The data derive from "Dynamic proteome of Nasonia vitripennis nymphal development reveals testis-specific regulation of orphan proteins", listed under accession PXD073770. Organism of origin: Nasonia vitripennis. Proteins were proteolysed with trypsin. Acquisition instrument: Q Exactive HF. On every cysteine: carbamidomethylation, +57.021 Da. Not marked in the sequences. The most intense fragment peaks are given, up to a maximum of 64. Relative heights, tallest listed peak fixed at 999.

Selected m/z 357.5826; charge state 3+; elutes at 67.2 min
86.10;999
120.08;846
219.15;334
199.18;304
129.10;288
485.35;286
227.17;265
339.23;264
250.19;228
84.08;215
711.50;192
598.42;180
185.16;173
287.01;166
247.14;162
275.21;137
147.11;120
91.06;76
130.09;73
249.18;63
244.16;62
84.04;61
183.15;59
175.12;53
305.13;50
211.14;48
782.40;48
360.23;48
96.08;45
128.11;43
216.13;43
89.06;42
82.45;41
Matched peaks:
ion	m/z
y1 +K	147.11
y2 +K	275.21
y4 +PL	485.35
y5 +L	598.42
y6 +L	711.50
b2 +FV	247.14
b3 +I	360.23
y1-H2O	129.10
y1-NH3	130.09
a2	219.15
internal-LP-CO	183.15
internal-IL-CO	199.18
internal-LP	211.14
internal-IL	227.17
K-NH3 immonium	84.08
L/I immonium	86.10
F immonium	120.08
Candidate: FVILLPLKK 99%
Calculated mass: 1069.7263 Da | Mass error: -0.3 ppm | Explained intensity: 76% | Backbone bonds with an ion: 6 of 8 | Protein match: Methenyltetrahydrofolate synthase domain-containing protein (100123721, A0A7M7GHC4) | Residues: 213-221 | Precursor neutral mass: 1069.726 Da